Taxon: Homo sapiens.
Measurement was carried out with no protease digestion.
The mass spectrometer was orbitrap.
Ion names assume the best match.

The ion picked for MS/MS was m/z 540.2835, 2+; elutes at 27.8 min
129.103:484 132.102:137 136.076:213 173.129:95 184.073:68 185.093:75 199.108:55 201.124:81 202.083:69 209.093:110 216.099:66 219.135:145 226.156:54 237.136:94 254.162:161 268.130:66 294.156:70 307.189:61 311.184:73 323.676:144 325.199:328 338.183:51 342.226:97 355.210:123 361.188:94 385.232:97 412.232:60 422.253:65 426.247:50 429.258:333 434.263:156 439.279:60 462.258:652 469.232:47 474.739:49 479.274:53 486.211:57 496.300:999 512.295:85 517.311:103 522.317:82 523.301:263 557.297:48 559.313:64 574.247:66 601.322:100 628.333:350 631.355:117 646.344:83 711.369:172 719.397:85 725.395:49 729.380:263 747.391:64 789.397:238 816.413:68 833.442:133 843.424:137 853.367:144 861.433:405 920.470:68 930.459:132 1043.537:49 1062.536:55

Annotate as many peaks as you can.
132.102 (y1+), 219.135 (y2+), 325.199 (b3+), 462.258 (b4+), 559.313 (b5+), 646.344 (b6+), 323.676 (b6++), 747.391 (b7+), 861.433 (b8+), 474.739 (b9++), 201.124 (y2-H2O+), 307.189 (b3-H2O+), 628.333 (b6-H2O+), 729.380 (b7-H2O+), 843.424 (b8-H2O+), 930.459 (b9-H2O+), 434.263 (a4+), 719.397 (a7+), 833.442 (a8+)

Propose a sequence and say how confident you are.
APRHPSTNSL
Certainty: confident, 99%
Also possible: none found